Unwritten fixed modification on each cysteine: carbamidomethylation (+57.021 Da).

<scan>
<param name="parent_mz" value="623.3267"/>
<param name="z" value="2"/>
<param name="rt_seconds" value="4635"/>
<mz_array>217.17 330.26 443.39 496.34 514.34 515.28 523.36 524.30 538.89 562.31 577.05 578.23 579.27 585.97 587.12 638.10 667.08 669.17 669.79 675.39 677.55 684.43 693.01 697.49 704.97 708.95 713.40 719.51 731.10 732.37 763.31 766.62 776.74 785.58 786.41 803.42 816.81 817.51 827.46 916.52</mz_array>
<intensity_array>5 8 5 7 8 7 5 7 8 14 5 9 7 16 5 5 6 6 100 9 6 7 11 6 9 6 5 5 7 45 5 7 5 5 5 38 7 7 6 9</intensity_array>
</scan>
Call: SELLAGLNSEGR
Estimated confidence: near certain, 99%
PTMs: none | Chemical formula: C51H88N16O20 | Precursor error: +2.2 ppm | Bond coverage: 6 of 11 | Organism: Drosophila melanogaster | Observed mass: 1244.639 Da
Peak labels:
217.17  b2+
330.26  b3+
443.39  b4+
496.34  b5-H2O+
514.34  b5+
562.31  y5+
675.39  y6+
684.43  b7+
732.37  y7+
786.41  y8-NH3+
803.42  y8+
916.52  y9+

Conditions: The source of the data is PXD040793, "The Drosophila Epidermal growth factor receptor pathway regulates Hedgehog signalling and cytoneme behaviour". Sample species: Drosophila melanogaster. Recorded for this sample: material: whole larvae; genotype: act-Gal4, Gal80ts > UAS-Ihog-RFP; treatment: RFP-Trap pull-down of Ihog-RFP; time: 18 h transgene expression; extract: RFP-Trap immunoprecipitate. For digestion, trypsin was used. Acquisition: CID on LTQ Orbitrap Velos. The fragment scans are low resolution (about ±0.5 m/z).